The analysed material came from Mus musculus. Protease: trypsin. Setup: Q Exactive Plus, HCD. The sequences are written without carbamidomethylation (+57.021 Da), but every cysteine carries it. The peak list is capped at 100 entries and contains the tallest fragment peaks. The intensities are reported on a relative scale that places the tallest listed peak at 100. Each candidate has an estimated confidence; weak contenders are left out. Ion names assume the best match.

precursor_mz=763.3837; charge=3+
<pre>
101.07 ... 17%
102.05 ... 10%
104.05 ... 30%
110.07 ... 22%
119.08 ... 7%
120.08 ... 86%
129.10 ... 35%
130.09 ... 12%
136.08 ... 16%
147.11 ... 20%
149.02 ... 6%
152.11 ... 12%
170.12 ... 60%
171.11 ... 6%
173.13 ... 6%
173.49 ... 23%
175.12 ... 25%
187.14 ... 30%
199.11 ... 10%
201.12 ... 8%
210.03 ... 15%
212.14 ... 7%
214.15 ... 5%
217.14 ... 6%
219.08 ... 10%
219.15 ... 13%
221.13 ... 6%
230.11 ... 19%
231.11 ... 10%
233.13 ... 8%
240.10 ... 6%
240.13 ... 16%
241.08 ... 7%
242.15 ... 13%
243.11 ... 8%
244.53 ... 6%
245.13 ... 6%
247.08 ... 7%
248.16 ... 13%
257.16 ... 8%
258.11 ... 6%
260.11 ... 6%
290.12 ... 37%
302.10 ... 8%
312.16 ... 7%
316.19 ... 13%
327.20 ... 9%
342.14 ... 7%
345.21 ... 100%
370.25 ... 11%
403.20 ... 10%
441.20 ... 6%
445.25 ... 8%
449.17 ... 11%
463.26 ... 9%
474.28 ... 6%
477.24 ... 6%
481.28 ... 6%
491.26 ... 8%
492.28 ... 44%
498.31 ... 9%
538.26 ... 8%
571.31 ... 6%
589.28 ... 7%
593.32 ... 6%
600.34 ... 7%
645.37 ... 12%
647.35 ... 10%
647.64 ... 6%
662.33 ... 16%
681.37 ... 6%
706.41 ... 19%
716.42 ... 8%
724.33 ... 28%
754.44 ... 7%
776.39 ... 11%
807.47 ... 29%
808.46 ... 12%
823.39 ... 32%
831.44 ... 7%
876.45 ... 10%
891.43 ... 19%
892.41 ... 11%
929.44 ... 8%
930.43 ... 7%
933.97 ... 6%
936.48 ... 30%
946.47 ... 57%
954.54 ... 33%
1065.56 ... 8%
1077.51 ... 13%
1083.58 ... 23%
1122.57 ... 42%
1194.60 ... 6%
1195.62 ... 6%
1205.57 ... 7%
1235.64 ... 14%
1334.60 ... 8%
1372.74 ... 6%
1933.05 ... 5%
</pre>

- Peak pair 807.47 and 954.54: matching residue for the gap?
  The match is phenylalanine (F): gap 147.07, residue mass 147.07.

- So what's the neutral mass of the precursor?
  2287.129 Da, which is the difference m/z − 1.00728 multiplied by 3.

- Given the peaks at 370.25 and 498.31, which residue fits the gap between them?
  The residue mass of glutamine (Q) is 128.06, which matches the gap of 128.06.

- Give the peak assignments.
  {"Q immonium": 101.07, "E immonium": 102.05, "M immonium": 104.05, "b2-H2O++": 120.08, "y1-H2O": 129.10, "y1-NH3": 130.09, "y1": 147.11, "internal PT-CO": 171.11, "internal PT": 199.11, "internal QI-CO": 214.15, "internal FP-CO": 217.14, "internal DM-CO": 219.08, "internal QE-CO": 230.11, "internal QE-H2O": 240.10, "b2-NH3": 240.13, "internal QI": 242.15, "internal FP": 245.13, "internal DM": 247.08, "y2": 248.16, "b2": 257.16, "internal QE": 258.11, "internal MQ": 260.11, "internal ADD": 302.10, "internal TK(+86.04)": 316.19, "y3-H2O": 327.20, "y3": 345.21, "b3": 370.25, "internal FTK(+86.04)-H2O": 445.25, "internal FADD": 449.17, "internal FTK(+86.04)": 463.26, "y4-H2O": 474.28, "b4-NH3": 481.28, "y4": 492.28, "b4": 498.31, "b5": 645.37, "y5": 706.41, "b6": 716.42, "y6": 807.47, "b7": 831.44, "b8-NH3": 929.44, "b8": 946.47, "y7": 954.54, "y8-H2O": 1065.56, "b9": 1077.51, "y8": 1083.58, "y9-NH3": 1194.60, "y9-NH3 M+1": 1195.62, "b10": 1205.57, "b11": 1334.60}

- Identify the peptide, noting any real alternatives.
  1. KQIQFADDMQEFTK(+86.04)FPTK | fairly high

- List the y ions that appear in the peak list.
  y1, y2, y3, y4, y5, y6, y7 and y8.

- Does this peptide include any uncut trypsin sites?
  1 missed, following K1.

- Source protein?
  S-adenosylhomocysteine hydrolase-like protein 1 (Ahcyl1, Q80SW1), residues 40 to 57.